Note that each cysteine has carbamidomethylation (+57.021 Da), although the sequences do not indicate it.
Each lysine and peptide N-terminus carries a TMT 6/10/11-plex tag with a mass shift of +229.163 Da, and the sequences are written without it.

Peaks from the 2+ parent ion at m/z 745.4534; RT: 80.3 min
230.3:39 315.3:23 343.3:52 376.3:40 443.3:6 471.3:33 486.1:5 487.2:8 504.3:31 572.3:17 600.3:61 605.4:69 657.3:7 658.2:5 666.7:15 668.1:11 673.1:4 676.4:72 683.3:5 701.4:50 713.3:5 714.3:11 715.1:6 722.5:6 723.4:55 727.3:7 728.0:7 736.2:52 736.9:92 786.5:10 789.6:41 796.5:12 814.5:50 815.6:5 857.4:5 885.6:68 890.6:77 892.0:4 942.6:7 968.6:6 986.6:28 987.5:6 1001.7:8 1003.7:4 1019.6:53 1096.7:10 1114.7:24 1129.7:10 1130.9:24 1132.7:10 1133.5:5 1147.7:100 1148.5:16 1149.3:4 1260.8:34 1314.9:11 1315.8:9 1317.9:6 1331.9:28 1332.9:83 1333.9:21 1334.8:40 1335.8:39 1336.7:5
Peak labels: 376.3: y1+ +K, 504.3: y2+ +Q, 605.4: y3+ +T, 676.4: y4+ +A, 789.6: y5+ +L, 890.6: y6+ +T, 1019.6: y7+ +E, 1147.7: y8+ +Q, 343.3: b1+ +I, 471.3: b2+ +Q, 600.3: b3+ +E, 701.4: b4+ +T, 814.5: b5+ +L, 885.6: b6+ +A, 986.6: b7+ +T, 1114.7: b8+ +Q, 1001.7: y7-H2O+, 1129.7: y8-H2O+, 683.3: b4-H2O+, 796.5: b5-H2O+, 968.6: b7-H2O+, 1096.7: b8-H2O+, 315.3: a1+, 443.3: a2+, 572.3: a3+, 786.5: a5+, 736.2: precursor-H2O++, 815.6: b5+ 13C, 987.5: b7+ 13C, 1148.5: y8+ 13C
Call: IQETLATQK
Confidence in the match: secure, 99%
Molecular formula: C60[13C]8H118N14[15N]2O20
Calculated mass: 1488.8917 Da
Mass error: +0.3 ppm
Bond coverage: 8 of 8
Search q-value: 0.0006
Source protein: Transmembrane protein (PAPYR_2455, A0ABQ8UPB5)
Position in protein: 139-147
Species: Paratrimastix pyriformis
Observed mass: 1488.892 Da
Stretches of unproven order: none

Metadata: This sample is of Paratrimastix pyriformis origin. Experimental condition: material: cells; tmt channels: differential centrifugation subcellular fractions (LOPIT). The peptides result from digestion with trypsin. The instrument was Orbitrap Fusion, and the fragmentation method was CID. Fragment masses are of low resolution, good to about 0.5 m/z.